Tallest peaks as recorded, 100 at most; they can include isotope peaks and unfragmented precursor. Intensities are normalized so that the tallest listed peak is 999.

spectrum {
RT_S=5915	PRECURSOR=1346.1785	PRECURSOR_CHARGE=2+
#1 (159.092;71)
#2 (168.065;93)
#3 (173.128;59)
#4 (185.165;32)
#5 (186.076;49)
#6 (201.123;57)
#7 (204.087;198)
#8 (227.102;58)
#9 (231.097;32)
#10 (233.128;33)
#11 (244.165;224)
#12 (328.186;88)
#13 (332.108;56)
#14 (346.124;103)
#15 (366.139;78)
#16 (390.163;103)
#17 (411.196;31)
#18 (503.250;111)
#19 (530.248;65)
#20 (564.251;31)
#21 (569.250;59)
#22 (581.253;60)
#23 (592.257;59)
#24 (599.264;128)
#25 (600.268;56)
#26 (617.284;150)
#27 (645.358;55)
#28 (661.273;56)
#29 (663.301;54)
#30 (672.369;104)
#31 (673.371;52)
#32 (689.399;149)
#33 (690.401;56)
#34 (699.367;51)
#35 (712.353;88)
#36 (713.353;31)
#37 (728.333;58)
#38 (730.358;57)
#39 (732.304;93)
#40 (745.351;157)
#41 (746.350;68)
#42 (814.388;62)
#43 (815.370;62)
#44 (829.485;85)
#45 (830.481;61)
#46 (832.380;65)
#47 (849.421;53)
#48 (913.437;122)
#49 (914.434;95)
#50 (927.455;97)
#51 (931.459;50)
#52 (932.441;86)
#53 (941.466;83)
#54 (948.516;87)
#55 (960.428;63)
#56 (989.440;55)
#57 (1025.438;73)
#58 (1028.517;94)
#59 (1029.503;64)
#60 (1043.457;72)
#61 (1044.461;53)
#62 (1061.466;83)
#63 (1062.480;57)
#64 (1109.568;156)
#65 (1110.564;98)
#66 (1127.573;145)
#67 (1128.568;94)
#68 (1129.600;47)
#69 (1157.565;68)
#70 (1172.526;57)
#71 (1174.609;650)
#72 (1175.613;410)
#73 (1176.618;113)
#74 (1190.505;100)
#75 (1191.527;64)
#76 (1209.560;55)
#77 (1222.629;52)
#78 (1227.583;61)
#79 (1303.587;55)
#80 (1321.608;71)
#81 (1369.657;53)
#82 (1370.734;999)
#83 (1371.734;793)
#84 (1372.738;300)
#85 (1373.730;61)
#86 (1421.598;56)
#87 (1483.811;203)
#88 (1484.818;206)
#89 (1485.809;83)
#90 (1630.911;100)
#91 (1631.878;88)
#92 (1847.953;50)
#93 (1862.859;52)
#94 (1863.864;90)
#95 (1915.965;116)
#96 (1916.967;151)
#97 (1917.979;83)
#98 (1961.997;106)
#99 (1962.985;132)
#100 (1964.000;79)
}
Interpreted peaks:
* 244.165 = y2
* 672.369 = y6
* 948.516 = y8
* 1174.609 = y10
* 1370.734 = y12
* 1483.811 = y13
* 1630.911 = y14
* 1961.997 = y17
* 530.248 = b5
* 617.284 = b6
* 730.358 = b7
* 960.428 = b9
* 1061.466 = b10
* 1321.608 = b12
* 1157.565 = y10-17
* 599.264 = b6-18
* 712.353 = b7-18
* 1043.457 = b10-18
* 1190.505 = b11-18
* 1303.587 = b12-18
* 173.128 = SI-28 internal
* 201.123 = SI internal
* 227.102 = PE internal
* 231.097 = TE internal
* 332.108 = EDS internal
* 346.124 = TED internal
* 390.163 = PEY internal
* 503.250 = PEYI internal
* 745.351 = PEYINQ internal
* 600.268 = b6-18 isotope
* 673.371 = y6 isotope
* 713.353 = b7-18 isotope
* 746.350 = PEYINQ internal isotope
* 1044.461 = b10-18 isotope
* 1175.613 = y10 isotope
* 1176.618 = y10 2nd isotope
* 1371.734 = y12 isotope
* 1372.738 = y12 2nd isotope
* 1373.730 = y12 3rd isotope
* 1484.818 = y13 isotope
* 1485.809 = y13 2nd isotope
* 1962.985 = y17 isotope
* 1964.000 = y17 2nd isotope
Peptide matches:
#1 ALTEDSIDDTFLPVPEYINQSVPK | secure, 99%
Explained intensity: 61%
Protein: Epidermal growth factor receptor (EGFR, P00533)
Residues: 1076-1099
Neutral mass: 2690.342 Da

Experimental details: The sample derives from Homo sapiens. Fragmentation type: HCD.